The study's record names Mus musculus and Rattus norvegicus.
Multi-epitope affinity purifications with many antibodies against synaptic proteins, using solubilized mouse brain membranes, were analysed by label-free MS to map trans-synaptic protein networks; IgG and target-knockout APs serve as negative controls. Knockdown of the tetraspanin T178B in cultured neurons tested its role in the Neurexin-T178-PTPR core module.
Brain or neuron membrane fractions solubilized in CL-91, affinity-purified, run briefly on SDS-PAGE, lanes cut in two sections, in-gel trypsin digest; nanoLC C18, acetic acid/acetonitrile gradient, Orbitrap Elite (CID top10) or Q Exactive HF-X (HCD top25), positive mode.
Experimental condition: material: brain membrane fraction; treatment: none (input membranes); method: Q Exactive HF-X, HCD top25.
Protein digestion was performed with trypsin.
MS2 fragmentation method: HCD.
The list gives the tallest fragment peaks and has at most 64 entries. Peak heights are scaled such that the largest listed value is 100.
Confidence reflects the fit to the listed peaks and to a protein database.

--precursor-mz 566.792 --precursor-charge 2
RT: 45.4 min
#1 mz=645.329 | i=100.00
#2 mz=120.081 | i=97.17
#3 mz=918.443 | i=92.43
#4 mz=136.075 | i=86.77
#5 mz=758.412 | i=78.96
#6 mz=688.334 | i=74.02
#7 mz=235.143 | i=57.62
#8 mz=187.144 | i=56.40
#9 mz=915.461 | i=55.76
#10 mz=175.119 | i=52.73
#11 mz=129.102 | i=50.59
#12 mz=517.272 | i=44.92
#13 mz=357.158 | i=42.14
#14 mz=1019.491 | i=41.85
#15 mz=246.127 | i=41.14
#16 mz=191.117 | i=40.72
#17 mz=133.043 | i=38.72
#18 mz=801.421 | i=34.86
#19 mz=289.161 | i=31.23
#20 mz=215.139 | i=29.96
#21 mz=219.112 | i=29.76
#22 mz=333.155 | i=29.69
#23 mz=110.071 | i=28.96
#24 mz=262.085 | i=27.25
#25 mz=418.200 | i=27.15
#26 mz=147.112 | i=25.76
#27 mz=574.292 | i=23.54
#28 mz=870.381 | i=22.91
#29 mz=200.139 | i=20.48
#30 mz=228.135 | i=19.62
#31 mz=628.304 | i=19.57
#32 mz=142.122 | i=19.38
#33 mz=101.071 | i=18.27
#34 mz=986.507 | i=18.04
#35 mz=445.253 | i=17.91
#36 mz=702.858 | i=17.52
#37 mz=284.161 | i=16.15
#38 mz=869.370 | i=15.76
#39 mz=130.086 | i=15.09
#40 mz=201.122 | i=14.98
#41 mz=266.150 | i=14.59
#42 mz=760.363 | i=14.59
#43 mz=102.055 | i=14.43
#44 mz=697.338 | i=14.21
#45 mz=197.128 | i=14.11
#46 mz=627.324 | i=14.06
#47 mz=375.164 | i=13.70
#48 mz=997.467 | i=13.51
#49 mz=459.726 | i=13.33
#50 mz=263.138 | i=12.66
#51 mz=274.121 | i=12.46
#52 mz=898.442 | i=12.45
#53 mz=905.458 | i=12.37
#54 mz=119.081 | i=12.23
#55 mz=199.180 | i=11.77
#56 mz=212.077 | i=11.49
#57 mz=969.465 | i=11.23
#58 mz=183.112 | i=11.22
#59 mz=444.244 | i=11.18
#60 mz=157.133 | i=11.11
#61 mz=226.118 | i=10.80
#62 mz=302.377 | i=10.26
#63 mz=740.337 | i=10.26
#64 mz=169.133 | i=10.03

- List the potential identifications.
  1. ITC[Carbamidomethyl]IQVENR (confidence 99%)

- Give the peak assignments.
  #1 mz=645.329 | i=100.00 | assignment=y5
#2 mz=120.081 | i=97.17 | assignment=unknown
#3 mz=918.443 | i=92.43 | assignment=y7
#4 mz=136.075 | i=86.77 | assignment=unknown
#5 mz=758.412 | i=78.96 | assignment=y6
#6 mz=688.334 | i=74.02 | assignment=unknown
#7 mz=235.143 | i=57.62 | assignment=unknown
#8 mz=187.144 | i=56.40 | assignment=a2
#9 mz=915.461 | i=55.76 | assignment=unknown
#10 mz=175.119 | i=52.73 | assignment=y1
#11 mz=129.102 | i=50.59 | assignment=unknown
#12 mz=517.272 | i=44.92 | assignment=y4
#13 mz=357.158 | i=42.14 | assignment=b3-H2O
#14 mz=1019.491 | i=41.85 | assignment=y8
#15 mz=246.127 | i=41.14 | assignment=unknown
#16 mz=191.117 | i=40.72 | assignment=unknown
#17 mz=133.043 | i=38.72 | assignment=C(cam) immonium
#18 mz=801.421 | i=34.86 | assignment=unknown
#19 mz=289.161 | i=31.23 | assignment=y2
#20 mz=215.139 | i=29.96 | assignment=b2
#21 mz=219.112 | i=29.76 | assignment=unknown
#22 mz=333.155 | i=29.69 | assignment=unknown
#23 mz=110.071 | i=28.96 | assignment=unknown
#24 mz=262.085 | i=27.25 | assignment=unknown
#25 mz=418.200 | i=27.15 | assignment=y3
#26 mz=147.112 | i=25.76 | assignment=unknown
#27 mz=574.292 | i=23.54 | assignment=unknown
#28 mz=870.381 | i=22.91 | assignment=unknown
#29 mz=200.139 | i=20.48 | assignment=unknown
#30 mz=228.135 | i=19.62 | assignment=unknown
#31 mz=628.304 | i=19.57 | assignment=y5-NH3
#32 mz=142.122 | i=19.38 | assignment=unknown
#33 mz=101.071 | i=18.27 | assignment=Q immonium
#34 mz=986.507 | i=18.04 | assignment=unknown
#35 mz=445.253 | i=17.91 | assignment=unknown
#36 mz=702.858 | i=17.52 | assignment=unknown
#37 mz=284.161 | i=16.15 | assignment=unknown
#38 mz=869.370 | i=15.76 | assignment=unknown
#39 mz=130.086 | i=15.09 | assignment=unknown
#40 mz=201.122 | i=14.98 | assignment=unknown
#41 mz=266.150 | i=14.59 | assignment=unknown
#42 mz=760.363 | i=14.59 | assignment=unknown
#43 mz=102.055 | i=14.43 | assignment=E immonium
#44 mz=697.338 | i=14.21 | assignment=unknown
#45 mz=197.128 | i=14.11 | assignment=b2-H2O
#46 mz=627.324 | i=14.06 | assignment=y5-H2O
#47 mz=375.164 | i=13.70 | assignment=b3
#48 mz=997.467 | i=13.51 | assignment=unknown
#49 mz=459.726 | i=13.33 | assignment=y7++
#50 mz=263.138 | i=12.66 | assignment=unknown
#51 mz=274.121 | i=12.46 | assignment=unknown
#52 mz=898.442 | i=12.45 | assignment=unknown
#53 mz=905.458 | i=12.37 | assignment=unknown
#54 mz=119.081 | i=12.23 | assignment=unknown
#55 mz=199.180 | i=11.77 | assignment=unknown
#56 mz=212.077 | i=11.49 | assignment=unknown
#57 mz=969.465 | i=11.23 | assignment=unknown
#58 mz=183.112 | i=11.22 | assignment=unknown
#59 mz=444.244 | i=11.18 | assignment=unknown
#60 mz=157.133 | i=11.11 | assignment=unknown
#61 mz=226.118 | i=10.80 | assignment=unknown
#62 mz=302.377 | i=10.26 | assignment=unknown
#63 mz=740.337 | i=10.26 | assignment=unknown
#64 mz=169.133 | i=10.03 | assignment=unknown
Apparently also in the isolation window: FANLNEQAAR [z=2] - b2 219.112, b3 333.155, y4 445.253, y5 574.292, y6 688.334, y7 801.421, y8 915.461, y9 986.507